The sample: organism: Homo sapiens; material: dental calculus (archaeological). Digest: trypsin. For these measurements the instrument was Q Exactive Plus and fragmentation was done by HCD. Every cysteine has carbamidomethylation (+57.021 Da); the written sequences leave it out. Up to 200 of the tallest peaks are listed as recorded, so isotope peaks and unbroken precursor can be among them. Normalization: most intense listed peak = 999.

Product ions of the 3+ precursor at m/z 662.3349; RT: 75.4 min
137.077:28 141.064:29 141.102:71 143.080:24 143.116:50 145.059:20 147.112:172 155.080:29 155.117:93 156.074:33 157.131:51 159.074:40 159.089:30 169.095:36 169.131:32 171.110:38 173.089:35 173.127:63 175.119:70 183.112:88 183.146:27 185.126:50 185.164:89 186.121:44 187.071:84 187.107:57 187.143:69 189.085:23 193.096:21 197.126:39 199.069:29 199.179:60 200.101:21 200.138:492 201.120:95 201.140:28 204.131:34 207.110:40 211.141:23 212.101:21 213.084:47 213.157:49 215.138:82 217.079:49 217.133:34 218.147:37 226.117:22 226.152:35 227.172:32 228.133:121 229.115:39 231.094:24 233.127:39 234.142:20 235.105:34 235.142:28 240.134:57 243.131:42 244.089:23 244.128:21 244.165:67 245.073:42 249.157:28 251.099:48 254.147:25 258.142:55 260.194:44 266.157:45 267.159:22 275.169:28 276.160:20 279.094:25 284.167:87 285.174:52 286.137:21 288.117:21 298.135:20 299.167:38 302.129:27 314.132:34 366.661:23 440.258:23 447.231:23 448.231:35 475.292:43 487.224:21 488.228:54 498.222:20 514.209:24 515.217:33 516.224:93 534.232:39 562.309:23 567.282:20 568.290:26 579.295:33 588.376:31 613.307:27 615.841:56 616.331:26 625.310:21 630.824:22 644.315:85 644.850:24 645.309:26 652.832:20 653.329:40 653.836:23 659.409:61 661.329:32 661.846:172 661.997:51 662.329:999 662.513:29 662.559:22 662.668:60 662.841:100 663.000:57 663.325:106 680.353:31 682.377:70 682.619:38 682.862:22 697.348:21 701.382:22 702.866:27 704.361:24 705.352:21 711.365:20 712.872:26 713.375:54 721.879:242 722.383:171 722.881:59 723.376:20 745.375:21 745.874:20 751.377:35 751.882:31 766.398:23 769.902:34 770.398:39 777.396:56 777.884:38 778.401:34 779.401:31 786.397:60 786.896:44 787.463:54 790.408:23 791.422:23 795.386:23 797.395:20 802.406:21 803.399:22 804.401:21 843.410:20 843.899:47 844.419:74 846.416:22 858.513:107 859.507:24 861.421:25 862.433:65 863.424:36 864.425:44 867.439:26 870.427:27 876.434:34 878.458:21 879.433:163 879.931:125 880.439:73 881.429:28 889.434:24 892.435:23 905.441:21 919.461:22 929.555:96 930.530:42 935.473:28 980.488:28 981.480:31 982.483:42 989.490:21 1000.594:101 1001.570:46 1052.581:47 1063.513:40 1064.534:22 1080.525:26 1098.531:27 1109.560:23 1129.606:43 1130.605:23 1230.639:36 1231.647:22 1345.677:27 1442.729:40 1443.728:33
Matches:
#1 NIADEPDTEAAAQALTRAK [0.99]
Mods: none
Formula: C82H137N25O32
Calculated monoisotopic mass: 1983.9861 Da
Error: -1.6 ppm
Intensity explained: 41%
Cleavages seen: 16 of 18
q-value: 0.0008
Measured neutral mass: 1983.983 Da
Residues whose order the peaks leave open: N1-I2, T16-R17
Fragment assignments: y(1) 147.112, a(2) 200.138, y(2)-NH3 201.120, a(2) M+1 201.140, y(2) 218.147, b(2) 228.133, b(3) 299.167, internal PDT 314.132, y(4) 475.292, internal PDTEA 514.209, y(5) 588.376, y(12) 2+ 615.841, y(6) 659.409, prec 3+ 662.329, prec 3+ M+1 662.668, prec 3+ M+2 663.000, y(14)-H2O 2+ 712.872, y(14)-NH3 2+ 713.375, y(14) 2+ 721.879, y(14) 2+ M+1 722.383, y(14) 2+ M+2 722.881, y(14) 2+ M+3 723.376, y(15)-H2O 2+ 777.396, y(15)-NH3 2+ 777.884, y(15) 2+ 786.397, y(15) 2+ M+1 786.896, y(7) 787.463, y(16) 2+ 843.899, y(8) 858.513, y(17)-H2O 2+ 870.427, y(17) 2+ 879.433, y(17) 2+ M+1 879.931, y(17) 2+ M+2 880.439, y(9) 929.555, y(10) 1000.594, y(11) 1129.606, y(11) M+1 1130.605, y(13) 1345.677, y(14) 1442.729, y(14) M+1 1443.728